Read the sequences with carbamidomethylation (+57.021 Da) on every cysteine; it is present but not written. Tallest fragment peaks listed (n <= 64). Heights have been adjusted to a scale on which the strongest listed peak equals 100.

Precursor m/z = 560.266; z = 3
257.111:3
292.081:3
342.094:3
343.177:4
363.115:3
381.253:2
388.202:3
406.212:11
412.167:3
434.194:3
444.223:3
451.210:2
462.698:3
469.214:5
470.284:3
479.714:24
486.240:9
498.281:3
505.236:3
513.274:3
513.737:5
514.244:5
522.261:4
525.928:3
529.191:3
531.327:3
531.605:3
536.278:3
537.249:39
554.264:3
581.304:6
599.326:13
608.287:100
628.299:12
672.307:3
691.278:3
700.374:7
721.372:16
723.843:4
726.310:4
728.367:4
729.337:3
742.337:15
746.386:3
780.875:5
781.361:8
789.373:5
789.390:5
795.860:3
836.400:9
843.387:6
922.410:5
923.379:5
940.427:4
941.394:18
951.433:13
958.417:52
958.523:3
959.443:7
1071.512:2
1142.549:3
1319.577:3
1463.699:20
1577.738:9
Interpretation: TNNRLEDDIAMCVK
Probability correct: 99%
Formula: C67H115N21O25S2 | Theoretical neutral mass: 1677.7814 Da | Explained intensity: 71% | Bonds covered: 10 of 13 | Species: Caulobacter vibrioides | Observed mass: 1677.776 Da
Identified fragments: y5+ = 608.287, b8+ = 958.417, y4+ = 537.249, b8++ = 479.714, y12+ = 1463.699, b8-NH3+ = 941.394, y6+ = 721.372, y8+ = 951.433, b5+ = 599.326, y3+ = 406.212, y7+ = 836.400, y13+ = 1577.738, b4+ = 486.240, a6+ = 700.374, b7+ = 843.387, y13++ = 789.373, b4-NH3+ = 469.214, b6+ = 728.367, y12-NH3++ = 723.843, int NNRL = 498.281, int AMC = 363.115, precursor-H2O+++ = 554.264, b10+ = 1142.549, y3-H2O+ = 388.202, int NRLE = 513.274, b9+ = 1071.512

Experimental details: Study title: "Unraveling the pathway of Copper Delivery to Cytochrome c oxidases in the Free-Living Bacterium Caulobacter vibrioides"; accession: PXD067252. Organism(s): Caulobacter vibrioides NA1000. Sample conditions: strain: NA1000; material: whole cells. Protease: trypsin. Instrument used: timsTOF Pro.